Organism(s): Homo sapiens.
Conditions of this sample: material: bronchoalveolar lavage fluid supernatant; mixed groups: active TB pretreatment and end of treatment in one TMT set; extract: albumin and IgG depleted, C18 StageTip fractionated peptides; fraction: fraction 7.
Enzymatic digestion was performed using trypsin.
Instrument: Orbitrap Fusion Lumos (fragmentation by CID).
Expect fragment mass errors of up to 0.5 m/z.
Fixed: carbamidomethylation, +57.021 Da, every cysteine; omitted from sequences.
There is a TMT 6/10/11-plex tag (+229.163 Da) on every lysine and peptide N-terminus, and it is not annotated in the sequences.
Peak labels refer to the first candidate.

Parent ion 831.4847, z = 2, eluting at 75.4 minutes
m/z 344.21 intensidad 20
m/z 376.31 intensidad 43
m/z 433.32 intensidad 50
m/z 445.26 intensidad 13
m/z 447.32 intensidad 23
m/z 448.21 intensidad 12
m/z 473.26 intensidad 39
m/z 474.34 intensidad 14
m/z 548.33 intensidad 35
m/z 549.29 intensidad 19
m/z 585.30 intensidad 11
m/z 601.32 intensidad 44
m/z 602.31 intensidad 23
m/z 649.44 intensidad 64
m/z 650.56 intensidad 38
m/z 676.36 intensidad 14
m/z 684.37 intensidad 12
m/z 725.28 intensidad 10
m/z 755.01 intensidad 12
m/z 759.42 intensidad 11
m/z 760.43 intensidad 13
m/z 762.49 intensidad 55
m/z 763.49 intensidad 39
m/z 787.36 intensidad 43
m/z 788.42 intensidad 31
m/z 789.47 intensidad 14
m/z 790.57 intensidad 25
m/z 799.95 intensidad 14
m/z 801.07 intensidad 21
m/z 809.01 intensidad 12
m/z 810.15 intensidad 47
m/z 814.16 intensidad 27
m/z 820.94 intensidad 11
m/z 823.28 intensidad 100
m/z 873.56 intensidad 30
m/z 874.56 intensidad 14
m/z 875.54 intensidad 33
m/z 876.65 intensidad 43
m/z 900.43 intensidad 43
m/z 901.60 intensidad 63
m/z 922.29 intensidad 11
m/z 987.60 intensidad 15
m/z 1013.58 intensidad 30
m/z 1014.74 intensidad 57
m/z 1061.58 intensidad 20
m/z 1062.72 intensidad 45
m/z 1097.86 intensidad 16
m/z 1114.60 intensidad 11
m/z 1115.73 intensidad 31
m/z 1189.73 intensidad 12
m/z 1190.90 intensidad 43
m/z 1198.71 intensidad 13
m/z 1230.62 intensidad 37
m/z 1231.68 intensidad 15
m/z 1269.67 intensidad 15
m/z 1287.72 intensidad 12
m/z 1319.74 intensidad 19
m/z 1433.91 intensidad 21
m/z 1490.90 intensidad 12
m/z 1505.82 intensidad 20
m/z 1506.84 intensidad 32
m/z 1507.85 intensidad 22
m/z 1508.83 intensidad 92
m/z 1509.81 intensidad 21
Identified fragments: 376.31 is y1; 447.32 is y2; 548.33 is y3; 649.44 is y4; 762.49 is y5; 875.54 is y6; 1061.58 is y7; 1189.73 is y8; 344.21 is b1; 473.26 is b2; 601.32 is b3; 787.36 is b4; 900.43 is b5; 1013.58 is b6; 1114.60 is b7; 1198.71 is b8-17; 1269.67 is b9-17; 445.26 is a2; 759.42 is a4; 823.28 is prec-17(2+); 474.34 is b2 isotope; 602.31 is b3 isotope
Top candidate: NEQWLLTTAK (confidence 0.99)
Modified residues: only the fixed ones | Formula: C70[13C]8H126N16[15N]2O21 | Precursor error: -0.3 ppm | Matched intensity: 39% | Precursor neutral mass: 1660.955 Da | Termini: one end was not made by the enzyme